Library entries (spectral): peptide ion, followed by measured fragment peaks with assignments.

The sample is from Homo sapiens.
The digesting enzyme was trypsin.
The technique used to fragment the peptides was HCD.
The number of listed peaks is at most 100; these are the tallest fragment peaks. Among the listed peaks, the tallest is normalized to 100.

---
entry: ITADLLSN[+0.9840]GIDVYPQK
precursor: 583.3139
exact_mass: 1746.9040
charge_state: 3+
peaks:
- [101.0720, 5, "immonium Q"]
- [102.0559, 4]
- [110.0720, 4]
- [115.0876, 4]
- [120.0816, 12]
- [129.1030, 8, "y1-H2O"]
- [130.0868, 6, "y1-NH3"]
- [136.0764, 25, "immonium Y"]
- [142.1233, 6]
- [143.1185, 10, "internal GI-CO"]
- [145.0615, 6, "internal N[+0.9840]G-CO"]
- [145.0978, 2, "internal TA-CO"]
- [147.1136, 12, "y1"]
- [157.0611, 3]
- [159.1136, 38]
- [171.1134, 3, "internal GI"]
- [173.0565, 3, "internal N[+0.9840]G"]
- [173.0932, 5, "internal TA"]
- [173.1290, 5, "internal LS-CO"]
- [175.1197, 3]
- [183.1138, 3, "internal LS-H2O"]
- [187.1087, 22, "internal DV-CO"]
- [187.1447, 16, "a2"]
- [197.1295, 5, "b2-H2O"]
- [198.1246, 4, "internal PQ-CO"]
- [199.1814, 5, "internal LL-CO"]
- [201.1243, 16, "internal LS"]
- [203.0677, 5, "internal SN[+0.9840]"]
- [207.1137, 5]
- [215.1046, 5, "internal DV"]
- [215.1398, 16, "b2"]
- [226.1195, 29, "internal PQ"]
- [227.1761, 6, "internal LL"]
- [229.1191, 13, "internal DL"]
- [235.1083, 3]
- [235.1451, 3]
- [240.1351, 5]
- [242.0781, 3, "internal SN[+0.9840]G-H2O"]
- [244.1293, 3]
- [257.1620, 3, "y2-H2O"]
- [258.1458, 11, "y2-NH3"]
- [260.0885, 8, "internal SN[+0.9840]G"]
- [261.1244, 2, "internal YP"]
- [268.1674, 4, "b3-H2O"]
- [275.1718, 6, "y2"]
- [286.1407, 5, "internal N[+0.9840]GI"]
- [288.1199, 21, "internal TAD"]
- [294.1823, 3]
- [300.1567, 12, "internal ADL"]
- [309.1568, 4]
- [327.1683, 9]
- [337.1885, 7]
- [342.2042, 5, "internal DLL"]
- [345.1789, 6]
- [354.2122, 5, "y3-H2O"]
- [355.1609, 4]
- [355.1977, 4, "y3-NH3"]
- [372.2259, 100, "y3"]
- [373.1719, 3, "internal LSN[+0.9840]G"]
- [383.1944, 9, "b4-H2O"]
- [389.1829, 3, "internal YPQ"]
- [401.2060, 31, "b4"]
- [413.2442, 3, "internal ADLL"]
- [425.2424, 3]
- [440.2527, 2]
- [441.2501, 2]
- [443.2540, 3]
- [468.2809, 2]
- [469.2683, 6]
- [470.1892, 3]
- [486.2964, 9, "a5"]
- [488.1989, 4]
- [496.2791, 16, "b5-H2O"]
- [514.2896, 23, "b5"]
- [517.2794, 4, "y4-H2O"]
- [535.2897, 41, "y4"]
- [561.2779, 2, "y10++"]
- [565.3045, 2]
- [569.2615, 3]
- [599.3601, 3]
- [609.3681, 5, "b6-H2O"]
- [627.3781, 6, "b6"]
- [634.3583, 15, "y5"]
- [658.3372, 4]
- [732.3542, 2, "y6-NH3"]
- [743.3874, 4]
- [744.3853, 5]
- [745.3794, 2]
- [749.3859, 57, "y6"]
- [755.3628, 3]
- [771.4205, 2]
- [862.4685, 5, "y7"]
- [868.4452, 3, "b9-H2O"]
- [886.4628, 4, "b9"]
- [891.4531, 2]
- [919.4918, 6, "y8"]
- [977.4811, 5]
- [978.4866, 18]
- [1034.5221, 6, "y9"]
- [1121.5554, 8, "y10"]
Confidence in the match: confident, 99%

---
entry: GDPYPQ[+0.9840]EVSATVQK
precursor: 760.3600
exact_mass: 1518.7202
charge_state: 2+
peaks:
- [115.0870, 23]
- [120.0813, 2]
- [129.1028, 10, "y1-H2O"]
- [130.0867, 2, "y1-NH3"]
- [136.0757, 13, "immonium Y"]
- [147.1131, 8, "y1"]
- [149.0452, 6]
- [158.0925, 2]
- [167.0558, 12]
- [175.1194, 22]
- [187.1440, 2]
- [199.1082, 5]
- [201.1235, 6]
- [214.1182, 2]
- [215.1392, 2]
- [225.0432, 5]
- [226.1181, 11]
- [227.1030, 5]
- [232.1413, 2]
- [233.1286, 72]
- [239.0947, 8]
- [241.0928, 2]
- [242.1148, 4, "a3"]
- [243.1340, 2]
- [257.1609, 2, "y2-H2O"]
- [258.1454, 5, "y2-NH3"]
- [261.1237, 25]
- [263.1059, 4]
- [270.1086, 44, "b3"]
- [272.1713, 2]
- [275.1714, 2, "y2"]
- [281.0525, 4]
- [283.1769, 4]
- [291.0973, 9]
- [299.0622, 30]
- [301.0595, 17]
- [328.1991, 2]
- [355.0714, 8]
- [355.1611, 8]
- [356.1479, 5, "internal PQ[+0.9840]E"]
- [357.0683, 5]
- [359.0273, 12]
- [361.0265, 11]
- [374.2415, 4, "y3"]
- [398.1684, 4]
- [402.1615, 4]
- [405.1764, 19, "a4"]
- [415.0375, 5]
- [415.1613, 2, "b4-H2O"]
- [416.1766, 2]
- [417.0356, 8]
- [429.0904, 4]
- [429.2472, 2]
- [431.0878, 5]
- [433.1736, 11, "b4"]
- [446.2727, 18]
- [454.2311, 7]
- [455.2161, 5, "internal PQ[+0.9840]EV"]
- [460.2550, 2]
- [475.2910, 2, "y4"]
- [476.2756, 2]
- [501.2696, 2]
- [505.1081, 2]
- [511.2500, 4]
- [529.2622, 5]
- [535.2773, 5, "y10-H2O++"]
- [535.7722, 7, "y10-NH3++"]
- [543.7961, 4]
- [544.2861, 63, "y10++"]
- [545.2800, 10]
- [547.3112, 2]
- [625.8157, 7, "y11++"]
- [632.3401, 2]
- [633.3572, 8, "y6"]
- [634.3460, 8]
- [646.3978, 2]
- [674.3452, 5, "y12++"]
- [674.8412, 5, "y12++ isotope"]
- [679.3358, 5]
- [689.3600, 4]
- [713.3553, 2]
- [715.4159, 9]
- [716.3712, 8]
- [725.3594, 2]
- [728.8249, 4]
- [732.4219, 6, "y7"]
- [733.4246, 7]
- [739.3662, 5]
- [742.3865, 16]
- [743.3667, 14]
- [861.4718, 10, "y8"]
- [862.4559, 11]
- [923.4341, 2]
- [941.4635, 4]
- [990.5089, 7, "y9"]
- [991.4980, 2]
- [1016.4738, 2]
- [1069.5385, 3, "y10-H2O"]
- [1087.5651, 100, "y10"]
- [1250.6254, 4, "y11"]
Confidence in the match: probable, 90%

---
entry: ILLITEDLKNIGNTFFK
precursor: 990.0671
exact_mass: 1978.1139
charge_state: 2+
peaks:
- [120.0812, 8, "immonium F"]
- [129.1026, 9, "y1-H2O"]
- [130.0866, 4, "y1-NH3"]
- [147.1131, 9, "y1"]
- [199.1810, 43, "a2"]
- [215.1395, 5, "internal IT"]
- [227.1758, 100, "b2"]
- [231.0981, 2, "internal TE"]
- [255.1077, 2]
- [276.1714, 3, "y2-H2O"]
- [294.1818, 21, "y2"]
- [295.2382, 7]
- [310.2130, 5, "internal LIT-H2O"]
- [326.1724, 2, "internal ITE-H2O"]
- [328.2237, 6, "internal LIT"]
- [340.2602, 66, "b3"]
- [344.1830, 1, "internal ITE"]
- [346.1253, 7, "internal TED"]
- [423.2973, 6]
- [425.3493, 8, "a4"]
- [431.2159, 2]
- [439.2568, 4]
- [441.2505, 10, "y3"]
- [441.3088, 5, "internal LLIT"]
- [453.3444, 8, "b4"]
- [457.2669, 3, "internal LITE"]
- [459.2086, 8, "internal ITED"]
- [477.2720, 2]
- [536.3822, 3, "b5-H2O"]
- [542.2975, 7, "y4"]
- [552.3412, 5]
- [554.2887, 3]
- [554.3881, 3, "b5"]
- [570.3512, 3]
- [572.2942, 7]
- [591.3391, 2, "y10++"]
- [628.3438, 2]
- [656.3409, 5, "y5"]
- [665.4326, 2]
- [667.3653, 3]
- [685.3788, 6]
- [696.3511, 1]
- [701.3496, 2]
- [713.3631, 31, "y6"]
- [713.8795, 2]
- [754.8902, 1, "y13-H2O++"]
- [755.3920, 2, "y13-H2O++ isotope"]
- [758.3890, 2]
- [761.4375, 2, "b14-NH3++"]
- [763.8967, 12, "y13++"]
- [770.4490, 3]
- [780.4520, 3, "b7-H2O"]
- [798.4613, 12, "b7"]
- [811.4366, 2, "y14-H2O++"]
- [814.4296, 3]
- [820.4401, 13, "y14++"]
- [820.9417, 16, "y14++ isotope"]
- [826.4492, 12, "y7"]
- [868.4692, 2, "y15-NH3++"]
- [871.4586, 2]
- [876.9825, 19, "y15++"]
- [893.5352, 2, "b8-H2O"]
- [905.4584, 1]
- [911.5435, 4, "b8"]
- [922.4832, 3, "y8-H2O"]
- [923.4691, 4, "y8-NH3"]
- [925.5106, 1]
- [927.5182, 2]
- [933.5232, 8, "y16++"]
- [940.4904, 27, "y8"]
- [968.5328, 2]
- [981.0621, 4, "p-H2O++"]
- [981.5608, 8, "p-NH3++"]
- [985.5060, 1]
- [986.5017, 2]
- [1040.6147, 2]
- [1051.5706, 3]
- [1068.5842, 20, "y9"]
- [1070.6051, 3]
- [1086.5469, 2]
- [1136.6682, 2, "b10-NH3"]
- [1153.6866, 5, "b10"]
- [1164.6393, 2, "y10-NH3"]
- [1181.6708, 16, "y10"]
- [1266.7699, 6, "b11"]
- [1278.6991, 1]
- [1279.6730, 3, "y11-NH3"]
- [1296.6986, 15, "y11"]
- [1380.6891, 2]
- [1407.7346, 2, "y12-H2O"]
- [1408.7188, 3, "y12-NH3"]
- [1425.7426, 14, "y12"]
- [1508.7935, 3]
- [1509.7744, 7, "y13-NH3"]
- [1526.7878, 36, "y13"]
- [1621.8674, 2, "y14-H2O"]
- [1622.8701, 2, "y14-H2O isotope"]
- [1623.8499, 2]
- [1639.8750, 11, "y14"]
- [1752.9639, 5, "y15"]
Confidence in the match: confident, 99%

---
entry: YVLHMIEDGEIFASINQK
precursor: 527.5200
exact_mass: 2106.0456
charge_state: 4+
peaks:
- [110.0713, 1, "immonium H"]
- [120.0811, 100, "immonium F"]
- [129.1022, 3, "y1-H2O"]
- [130.0505, 1]
- [130.0856, 1, "y1-NH3"]
- [131.0809, 1, "internal AS-CO"]
- [136.0758, 25, "immonium Y"]
- [147.1127, 2, "y1"]
- [159.0767, 2, "internal AS"]
- [170.0451, 2]
- [173.1286, 9, "internal SI-CO"]
- [175.1196, 2]
- [183.1139, 1, "internal SI-H2O"]
- [187.0711, 8, "internal GE"]
- [191.1182, 9, "internal FA-CO"]
- [201.1238, 3, "internal SI"]
- [215.1382, 1, "internal IE-CO"]
- [219.1132, 6, "internal FA"]
- [220.1138, 1, "internal FA isotope"]
- [226.0821, 2]
- [233.1645, 2, "internal IF-CO"]
- [235.1436, 11, "a2"]
- [243.1093, 4, "internal NQ"]
- [243.1327, 2, "internal IE"]
- [249.1599, 21]
- [254.1494, 2]
- [257.1610, 1, "y2-H2O"]
- [258.1448, 6, "y2-NH3"]
- [261.1587, 1, "internal IF"]
- [263.1391, 3, "b2"]
- [275.1724, 5, "y2"]
- [277.1538, 10]
- [286.2193, 1]
- [288.1359, 2]
- [302.0990, 5, "internal EDG"]
- [332.1948, 1, "internal IFA"]
- [355.1626, 2]
- [360.1946, 2]
- [372.1895, 7, "y3-NH3"]
- [378.2055, 2]
- [389.2144, 22, "y3"]
- [413.1344, 1]
- [431.1416, 1, "internal EDGE"]
- [502.3007, 14, "y4"]
- [506.3120, 8]
- [513.2773, 3, "b4"]
- [539.0336, 1]
- [572.3121, 2, "y5-NH3"]
- [577.3450, 13]
- [589.3312, 47, "y5"]
- [642.3587, 6, "y6-H2O"]
- [643.3493, 2, "y6-NH3"]
- [644.3284, 2, "b5"]
- [660.3665, 36, "y6"]
- [660.4651, 2]
- [662.3822, 2]
- [676.4149, 6]
- [757.4084, 3, "b6"]
- [777.4623, 24]
- [807.4383, 12, "y7"]
- [886.4500, 6, "b7"]
- [925.4206, 2]
- [1001.4796, 3, "b8"]
- [1058.5106, 5, "b9"]
- [1059.4971, 3]
- [1187.5388, 21, "b10"]
- [1300.6387, 2, "b11"]
- [1674.4685, 2]
- [1746.0736, 2]
Confidence in the match: confident, 99%